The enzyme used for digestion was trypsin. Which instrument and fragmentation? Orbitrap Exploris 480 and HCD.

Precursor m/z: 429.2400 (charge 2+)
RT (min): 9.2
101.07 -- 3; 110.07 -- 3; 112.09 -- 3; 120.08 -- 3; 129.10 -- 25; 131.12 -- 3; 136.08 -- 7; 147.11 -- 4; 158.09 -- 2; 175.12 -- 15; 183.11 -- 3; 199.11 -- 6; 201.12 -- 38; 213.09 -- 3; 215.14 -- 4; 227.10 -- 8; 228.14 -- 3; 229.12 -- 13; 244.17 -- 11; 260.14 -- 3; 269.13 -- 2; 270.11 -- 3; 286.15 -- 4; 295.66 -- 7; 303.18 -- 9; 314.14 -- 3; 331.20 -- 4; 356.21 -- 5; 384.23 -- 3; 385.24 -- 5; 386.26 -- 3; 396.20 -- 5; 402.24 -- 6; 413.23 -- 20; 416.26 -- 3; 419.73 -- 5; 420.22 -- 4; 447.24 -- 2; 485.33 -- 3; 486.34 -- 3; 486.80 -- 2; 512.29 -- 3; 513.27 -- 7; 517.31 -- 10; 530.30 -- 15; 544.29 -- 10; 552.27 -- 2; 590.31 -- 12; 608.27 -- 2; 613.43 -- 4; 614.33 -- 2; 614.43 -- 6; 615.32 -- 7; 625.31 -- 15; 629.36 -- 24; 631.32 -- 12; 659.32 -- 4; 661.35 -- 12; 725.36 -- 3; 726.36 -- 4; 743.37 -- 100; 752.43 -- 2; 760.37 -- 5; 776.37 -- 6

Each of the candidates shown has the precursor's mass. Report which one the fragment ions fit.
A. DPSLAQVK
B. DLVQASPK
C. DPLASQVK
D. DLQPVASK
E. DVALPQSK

Choice B, DLVQASPK. Per candidate, the matched b and y ions number 2 for A, 8 for B, 2 for C, 3 for D and 1 for E.

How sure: highly likely, 90%
Peaks accounted for:
201.12  a2
129.10  y1-H2O
629.36  y6
530.30  y5
229.12  b2
244.17  y2
513.27  y5-NH3
402.24  y4
147.11  y1
331.20  y3
512.29  y5-H2O
101.07  Imm-Q
384.23  y4-H2O
614.33  b6